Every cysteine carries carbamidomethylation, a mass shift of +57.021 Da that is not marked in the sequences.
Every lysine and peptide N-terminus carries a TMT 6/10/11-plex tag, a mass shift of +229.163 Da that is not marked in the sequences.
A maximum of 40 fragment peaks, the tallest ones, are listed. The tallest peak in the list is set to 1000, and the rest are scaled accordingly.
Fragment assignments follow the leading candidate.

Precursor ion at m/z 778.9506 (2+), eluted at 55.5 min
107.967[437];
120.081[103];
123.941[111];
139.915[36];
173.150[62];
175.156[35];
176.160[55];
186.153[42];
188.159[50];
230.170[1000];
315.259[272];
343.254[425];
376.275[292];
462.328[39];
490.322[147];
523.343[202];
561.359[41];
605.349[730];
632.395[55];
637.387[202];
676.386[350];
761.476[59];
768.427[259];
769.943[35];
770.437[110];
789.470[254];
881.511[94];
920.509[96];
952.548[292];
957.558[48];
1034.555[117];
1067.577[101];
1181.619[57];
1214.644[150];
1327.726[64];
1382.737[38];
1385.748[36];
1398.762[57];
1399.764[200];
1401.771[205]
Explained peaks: y1 376.275; y2 523.343; y3 637.387; y4 768.427; y5 881.511; y6 952.548; y7 1067.577; y8 1214.644; b1 343.254; b2 490.322; b3 605.349; b4 676.386; b5 789.470; b6 920.509; b7 1034.555; b8 1181.619; a1 315.259; a2 462.328; a5 761.476; p-H2O^2 769.943; p-NH3^2 770.437; imm F 120.081; tag ion 230.170
Possible identities:
#1 LFDAIMNFK	99%
Mods: only the fixed ones | Calculated mass: 1555.8838 Da | Matched intensity: 77% | Measured neutral mass: 1555.887 Da

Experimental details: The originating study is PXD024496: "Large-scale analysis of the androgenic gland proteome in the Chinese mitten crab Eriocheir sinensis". Sampled organism(s): Eriocheir sinensis. Proteome profiling of the androgenic gland of the Chinese mitten crab, part of a genome project that combined multiple omics to study sexual development. Androgenic gland samples from three crabs were analysed with no experimental groups. Androgenic glands ground in liquid nitrogen, sonicated in lysis buffer, proteins digested; peptides likely fractionated and analysed by LC-MS/MS on a Q Exactive HF. Experimental condition: material: androgenic gland. Digestion enzyme: trypsin. Setup: Q Exactive HF, HCD.